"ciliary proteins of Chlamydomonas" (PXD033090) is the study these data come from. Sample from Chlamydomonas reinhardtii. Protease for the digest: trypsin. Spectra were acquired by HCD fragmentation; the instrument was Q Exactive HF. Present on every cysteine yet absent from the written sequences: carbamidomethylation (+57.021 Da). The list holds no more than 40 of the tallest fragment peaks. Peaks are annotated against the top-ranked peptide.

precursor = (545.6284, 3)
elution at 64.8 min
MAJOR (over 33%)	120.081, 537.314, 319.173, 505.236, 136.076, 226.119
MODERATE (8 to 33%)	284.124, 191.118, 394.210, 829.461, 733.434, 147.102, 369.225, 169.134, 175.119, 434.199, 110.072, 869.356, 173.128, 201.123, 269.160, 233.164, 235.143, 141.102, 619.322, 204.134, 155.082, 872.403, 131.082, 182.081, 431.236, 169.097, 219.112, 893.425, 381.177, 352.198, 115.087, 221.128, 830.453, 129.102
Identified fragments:
y1+: 175.12
y3+: 369.23
y5+: 537.31
y5++: 269.16
y7+: 733.43
b2+: 155.08
b3+: 226.12
b5+: 394.21
b7+: 619.32
y3-NH3+: 352.20
PGE internal: 284.12
PGEP internal: 381.18
Leading candidate: PGAPAPQPGEPVPAPPR
Confidence: 0.99
Elemental formula: C74H115N21O21
Theoretical neutral mass: 1633.8576 Da
Mass error: +3.5 ppm
Share of listed intensity explained: 31%
Source protein: adenylate kinase (CHLRE_06g249900v5, A8HYW3)
Residues: 300-316
Species: Chlamydomonas reinhardtii
Order not fixed by the main ion series: P1-G2, P4-A5, P6-Q7, P8-E10, P11-V12, P13-A14